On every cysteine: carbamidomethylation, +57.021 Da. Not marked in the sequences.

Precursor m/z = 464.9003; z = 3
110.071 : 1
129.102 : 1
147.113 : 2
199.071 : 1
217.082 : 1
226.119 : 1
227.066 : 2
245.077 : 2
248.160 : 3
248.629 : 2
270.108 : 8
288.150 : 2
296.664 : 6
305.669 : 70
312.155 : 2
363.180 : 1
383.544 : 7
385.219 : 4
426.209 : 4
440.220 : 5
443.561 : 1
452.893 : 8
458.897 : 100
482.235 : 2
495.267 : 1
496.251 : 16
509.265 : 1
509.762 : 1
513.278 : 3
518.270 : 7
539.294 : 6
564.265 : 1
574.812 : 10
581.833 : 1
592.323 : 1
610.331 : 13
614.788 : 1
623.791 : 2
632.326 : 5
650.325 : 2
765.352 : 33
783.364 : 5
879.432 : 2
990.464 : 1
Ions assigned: y1 = 147.113; y2 = 248.160; y3 = 385.219; y4 = 513.278; y5 = 610.331; y5^2 = 305.669; y6^2 = 363.180; y8 = 879.432; y8^2 = 440.220; y9^2 = 518.270; y10^2 = 574.812; y10^3 = 383.544; y11^2 = 632.326; b2 = 245.077; b7 = 783.364; b11^2 = 623.791; y1-18 = 129.102; y4-18 = 495.267; y5-18 = 592.323; y5-18^2 = 296.664; y9-18^2 = 509.265; y9-17^2 = 509.762; b2-18 = 227.066; b4-18 = 496.251; b4-18^2 = 248.629; b6-18 = 650.325; b7-18 = 765.352; b9-18 = 990.464; b10-18^2 = 564.265; b11-18^2 = 614.788; a2 = 217.082; parent-18^3 = 458.897; int. PQ = 226.119; int. PGD = 270.108; int. RPGD = 426.209; immonium H = 110.071
Candidate: EDIRPGDPQHTK
Match confidence: firm, 99%
Molecular formula: C58H93N19O21 | Monoisotopic mass: 1391.6793 Da | Bond coverage: 10 of 11 | Measured neutral mass: 1391.679 Da | Order taken from the database: P5-G6

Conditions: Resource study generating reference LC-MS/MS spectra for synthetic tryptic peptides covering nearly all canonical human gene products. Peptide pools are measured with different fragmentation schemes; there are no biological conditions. Sample conditions: run type: standard. The data were collected using HCD fragmentation. Source: synthetic peptides.